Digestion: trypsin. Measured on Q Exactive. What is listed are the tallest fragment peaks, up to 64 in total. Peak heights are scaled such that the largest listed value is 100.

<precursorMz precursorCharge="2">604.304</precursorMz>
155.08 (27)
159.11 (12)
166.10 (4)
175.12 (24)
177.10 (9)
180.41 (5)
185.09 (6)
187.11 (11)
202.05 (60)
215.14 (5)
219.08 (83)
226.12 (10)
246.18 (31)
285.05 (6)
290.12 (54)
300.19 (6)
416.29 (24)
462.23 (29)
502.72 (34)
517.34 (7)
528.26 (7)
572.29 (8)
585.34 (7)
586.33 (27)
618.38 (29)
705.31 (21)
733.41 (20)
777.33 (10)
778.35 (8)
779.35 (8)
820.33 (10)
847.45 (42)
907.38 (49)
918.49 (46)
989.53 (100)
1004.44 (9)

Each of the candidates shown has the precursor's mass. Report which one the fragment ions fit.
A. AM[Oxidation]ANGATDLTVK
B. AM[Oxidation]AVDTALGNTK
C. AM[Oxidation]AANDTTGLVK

Option C. Matching b and y ions: 5 for A, 4 for B and 10 for C.

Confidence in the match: 99%
Matched peaks:
- 155.08: b2-CH4SO
- 219.08: b2
- 226.12: b3-CH4SO
- 246.18: y2
- 290.12: b3
- 416.29: y4
- 517.34: y5
- 618.38: y6
- 733.41: y7
- 847.45: y8
- 918.49: y9
- 989.53: y10